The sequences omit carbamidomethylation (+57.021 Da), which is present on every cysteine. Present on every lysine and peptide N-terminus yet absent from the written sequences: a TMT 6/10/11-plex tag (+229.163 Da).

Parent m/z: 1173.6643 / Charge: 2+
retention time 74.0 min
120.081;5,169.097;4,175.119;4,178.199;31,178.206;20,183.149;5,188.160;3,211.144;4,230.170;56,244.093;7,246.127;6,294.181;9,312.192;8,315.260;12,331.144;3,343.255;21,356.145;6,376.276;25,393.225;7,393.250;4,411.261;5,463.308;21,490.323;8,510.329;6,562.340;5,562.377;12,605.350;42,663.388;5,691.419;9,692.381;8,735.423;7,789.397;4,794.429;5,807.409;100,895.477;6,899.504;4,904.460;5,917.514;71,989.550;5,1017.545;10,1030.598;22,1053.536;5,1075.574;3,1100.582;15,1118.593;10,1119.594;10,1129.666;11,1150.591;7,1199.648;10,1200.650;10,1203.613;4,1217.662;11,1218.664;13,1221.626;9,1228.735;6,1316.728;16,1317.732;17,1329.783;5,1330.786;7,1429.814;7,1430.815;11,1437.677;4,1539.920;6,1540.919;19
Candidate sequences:
1) LFDSDPITVVLPEEVSK	firm
Modifications: only the fixed ones
Elemental formula: C102[13C]8H178N20[15N]2O33
Calculated monoisotopic mass: 2345.3136 Da
Error: +0.2 ppm
Intensity explained: 79%
Bonds covered: 15 of 16
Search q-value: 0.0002
Organism: Mus musculus
Observed mass: 2345.314 Da
Peak assignments: 376.276 y1; 463.308 y2; 562.377 y3; 691.419 y4; 917.514 y6; 1030.598 y7; 1129.666 y8; 1228.735 y9; 1329.783 y10; 1539.920 y12; 343.255 b1; 490.323 b2; 605.350 b3; 692.381 b4; 807.409 b5; 904.460 b6; 1017.545 b7; 1118.593 b8; 1217.662 b9; 1316.728 b10; 1429.814 b11; 899.504 y6-H2O; 789.397 b5-H2O; 1100.582 b8-H2O; 1199.648 b9-H2O; 315.260 a1; 989.550 a7; 183.149 internal PI-CO; 211.144 internal PI; 294.181 internal PIT-H2O; 312.192 internal PIT; 356.145 internal PEE; 411.261 internal PITV; 510.329 internal PITVV; 120.081 imm F; 230.170 whole tag; 1119.594 b8 isotope; 1200.650 b9-H2O isotope; 1218.664 b9 isotope; 1317.732 b10 isotope; 1330.786 y10 isotope; 1430.815 b11 isotope

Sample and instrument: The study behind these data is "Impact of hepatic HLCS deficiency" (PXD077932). Biological source: Mus musculus. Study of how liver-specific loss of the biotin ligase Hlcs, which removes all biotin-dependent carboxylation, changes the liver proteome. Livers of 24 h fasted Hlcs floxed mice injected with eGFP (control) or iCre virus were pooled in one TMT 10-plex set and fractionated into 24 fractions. Peptides were generated by digestion with trypsin. Fragmentation by HCD; spectra measured on Orbitrap Fusion Lumos.